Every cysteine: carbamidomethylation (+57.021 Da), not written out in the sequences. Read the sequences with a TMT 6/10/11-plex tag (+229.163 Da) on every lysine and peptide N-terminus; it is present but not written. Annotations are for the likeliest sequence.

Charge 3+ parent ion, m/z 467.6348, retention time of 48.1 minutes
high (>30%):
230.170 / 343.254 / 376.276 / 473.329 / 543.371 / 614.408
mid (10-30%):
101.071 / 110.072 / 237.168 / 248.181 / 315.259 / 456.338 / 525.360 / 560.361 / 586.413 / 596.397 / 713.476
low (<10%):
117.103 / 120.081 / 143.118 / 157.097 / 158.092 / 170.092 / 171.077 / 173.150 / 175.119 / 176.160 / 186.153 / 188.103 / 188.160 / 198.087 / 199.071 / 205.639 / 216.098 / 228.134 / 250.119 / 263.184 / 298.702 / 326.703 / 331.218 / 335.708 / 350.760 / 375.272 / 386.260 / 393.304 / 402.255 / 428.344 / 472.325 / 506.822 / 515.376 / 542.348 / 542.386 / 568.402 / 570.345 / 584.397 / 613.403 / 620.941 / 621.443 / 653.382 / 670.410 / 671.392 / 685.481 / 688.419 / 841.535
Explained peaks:
y1+ 376.276
y2+ 473.329
y2++ 237.168
y3+ 560.361
y4+ 688.419
b1+ 343.254
b2+ 456.338
b3+ 543.371
b4+ 614.408
b5+ 713.476
b6+ 841.535
y3-H2O+ 542.348
y4-H2O+ 670.410
y4-NH3+ 671.392
y4-H2O++ 335.708
b3-H2O+ 525.360
b4-H2O+ 596.397
a1+ 315.259
a2+ 428.344
a3+ 515.376
a4+ 586.413
a5+ 685.481
internal QS-CO 188.103
internal QS-H2O 198.087
internal QS 216.098
internal VQ 228.134
immonium Q 101.071
cleaved tag 230.170
Candidate: LISAVQSPK
How sure: 99%
Mods: only the fixed ones
Chemical formula: C58[13C]8H115N13[15N]2O17
Theoretical neutral mass: 1399.8804 Da
Share of listed intensity explained: 83%
Bond coverage: 8 of 8
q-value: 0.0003
Taxon: Mus musculus
Precursor neutral mass: 1399.883 Da
Residues whose order the peaks leave open: none

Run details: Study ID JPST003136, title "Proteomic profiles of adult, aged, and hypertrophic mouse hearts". This sample is of Mus musculus origin. Proteins were proteolysed with trypsin. Acquisition: HCD on Q Exactive.